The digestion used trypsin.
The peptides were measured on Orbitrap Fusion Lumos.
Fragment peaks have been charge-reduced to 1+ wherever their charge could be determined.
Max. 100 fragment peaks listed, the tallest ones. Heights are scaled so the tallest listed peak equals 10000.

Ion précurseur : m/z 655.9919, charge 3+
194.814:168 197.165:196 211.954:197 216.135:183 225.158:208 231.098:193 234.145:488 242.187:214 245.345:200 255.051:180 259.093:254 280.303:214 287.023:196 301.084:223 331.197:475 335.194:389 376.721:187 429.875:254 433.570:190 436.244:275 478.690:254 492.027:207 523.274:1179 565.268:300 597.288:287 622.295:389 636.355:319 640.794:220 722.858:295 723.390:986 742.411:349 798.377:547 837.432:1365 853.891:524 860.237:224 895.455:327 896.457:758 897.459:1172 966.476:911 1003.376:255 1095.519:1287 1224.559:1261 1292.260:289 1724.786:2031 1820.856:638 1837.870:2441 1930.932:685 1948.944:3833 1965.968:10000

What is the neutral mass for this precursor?
(m/z − 1.00728) × 3 = 1964.954 Da.

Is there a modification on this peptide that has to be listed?
No, there is none to report.

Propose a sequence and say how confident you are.
KLEENKEEENSLSTTSK 99%

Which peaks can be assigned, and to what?
y2-H2O = 216.135, b2-NH3 = 225.158, int EE-CO = 231.098, y2 = 234.145, b2 = 242.187, int EE = 259.093, y3 = 335.194, y4 = 436.244, y5 = 523.274, b5-NH3 = 597.288, b10++ = 622.295, y6 = 636.355, y7 = 723.390, b6 = 742.411, y14++ = 798.377, y8 = 837.432, y15-H2O++ = 853.891, y9 = 966.476, y10 = 1095.519, y11 = 1224.559, y15 = 1724.786, y16-NH3 = 1820.856, y16 = 1837.870, precursor = 1965.968

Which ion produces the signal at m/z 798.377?
The peak at m/z 798.377 is y14++: the last 14 residues (ENKEEENSLSTTSK), charge 2+.